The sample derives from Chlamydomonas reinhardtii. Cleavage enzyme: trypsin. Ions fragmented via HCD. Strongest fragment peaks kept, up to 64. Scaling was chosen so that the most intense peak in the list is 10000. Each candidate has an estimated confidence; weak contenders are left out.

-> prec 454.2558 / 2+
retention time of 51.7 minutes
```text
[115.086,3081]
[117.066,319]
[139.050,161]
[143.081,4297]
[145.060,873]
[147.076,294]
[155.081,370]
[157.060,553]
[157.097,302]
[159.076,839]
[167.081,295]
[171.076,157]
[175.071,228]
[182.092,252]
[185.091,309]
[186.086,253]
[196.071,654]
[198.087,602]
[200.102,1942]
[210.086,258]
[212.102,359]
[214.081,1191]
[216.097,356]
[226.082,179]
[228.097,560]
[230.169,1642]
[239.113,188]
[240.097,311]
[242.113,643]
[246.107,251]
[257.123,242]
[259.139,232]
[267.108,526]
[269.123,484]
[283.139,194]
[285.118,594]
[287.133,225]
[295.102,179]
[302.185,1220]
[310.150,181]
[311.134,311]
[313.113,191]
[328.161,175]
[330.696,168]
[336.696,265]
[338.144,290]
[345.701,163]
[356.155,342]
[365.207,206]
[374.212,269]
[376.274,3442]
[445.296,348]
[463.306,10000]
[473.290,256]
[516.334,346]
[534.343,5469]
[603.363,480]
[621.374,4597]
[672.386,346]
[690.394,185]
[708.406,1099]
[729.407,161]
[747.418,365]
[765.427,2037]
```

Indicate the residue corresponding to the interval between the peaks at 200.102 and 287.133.
The observed gap, 87.031, agrees with the residue mass of serine (S), 87.032.

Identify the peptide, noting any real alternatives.
- AAGSSASK[TMT6plex]: almost certain

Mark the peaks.
115.086  a2
117.066  int GS-28
143.081  b2
145.060  int GS
147.076  int SS-28
157.060  int SS-18
159.076  int SA
175.071  int SS
182.092  b3-18
198.087  int AGS-18
200.102  b3
216.097  int AGS
228.097  int SSA-18
230.169  tag ion
246.107  int SSA
259.139  a4
269.123  b4-18
287.133  b4
302.185  y4-18^2
345.701  y5-18^2
356.155  b5-18
374.212  y6-18^2
376.274  y1
445.296  y2-18
463.306  y2
516.334  y3-18
534.343  y3
603.363  y4-18
621.374  y4
690.394  y5-18
708.406  y5
747.418  y6-18
765.427  y6

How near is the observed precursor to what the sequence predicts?
The calculated value is m/z 454.2560, and the resulting error is -0.3 ppm.

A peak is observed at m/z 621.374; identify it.
The identity of the m/z 621.374 peak is y4: the last 4 residues (SASK), charge 1+.